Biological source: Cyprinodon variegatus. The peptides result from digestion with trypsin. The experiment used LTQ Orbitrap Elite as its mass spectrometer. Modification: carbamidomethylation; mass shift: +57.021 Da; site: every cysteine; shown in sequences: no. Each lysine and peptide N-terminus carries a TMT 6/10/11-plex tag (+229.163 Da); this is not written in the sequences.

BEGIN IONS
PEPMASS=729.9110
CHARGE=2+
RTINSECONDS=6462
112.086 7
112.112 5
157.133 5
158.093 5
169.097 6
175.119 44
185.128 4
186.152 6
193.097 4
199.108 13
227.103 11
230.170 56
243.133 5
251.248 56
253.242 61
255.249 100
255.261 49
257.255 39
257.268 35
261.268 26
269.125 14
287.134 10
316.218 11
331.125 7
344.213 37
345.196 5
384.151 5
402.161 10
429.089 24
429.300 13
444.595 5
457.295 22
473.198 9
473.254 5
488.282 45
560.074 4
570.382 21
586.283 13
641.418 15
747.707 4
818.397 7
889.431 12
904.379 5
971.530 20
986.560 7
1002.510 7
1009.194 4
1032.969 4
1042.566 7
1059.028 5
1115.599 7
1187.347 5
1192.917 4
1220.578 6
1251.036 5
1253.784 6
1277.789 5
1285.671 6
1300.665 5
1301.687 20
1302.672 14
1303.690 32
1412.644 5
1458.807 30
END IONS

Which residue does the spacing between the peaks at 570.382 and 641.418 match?
The step is 71.036; alanine (A) has residue mass 71.037 and matches it.

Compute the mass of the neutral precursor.
M = (m/z − 1.00728) × 2 = 1457.807 Da.

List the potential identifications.
NLLASGADAIER, confident, 99%

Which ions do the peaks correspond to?
mz,ion
112.086,imm. R-NH3
158.093,y1-NH3
175.119,y1
230.170,tag ion
287.134,y2-NH3
316.218,a1
331.125,SGAD internal
344.213,b1
429.300,a2
457.295,b2
488.282,y4
570.382,b3
586.283,y5-NH3
641.418,b4
818.397,y8
889.431,y9
971.530,b8
1002.510,y10
1042.566,b9
1115.599,y11
1458.807,precursor

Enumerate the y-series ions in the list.
y1, y4, y8, y9, y10 and y11.

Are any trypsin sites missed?
No, none.

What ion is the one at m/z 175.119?
The ion y1 accounts for m/z 175.119: the last residue (R), charge 1+.

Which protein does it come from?
ATP-binding cassette, sub-family D (ALD), member 2 (A0A3Q2DLC0), residues 397 to 408; it is shared, with other genes numbering 1.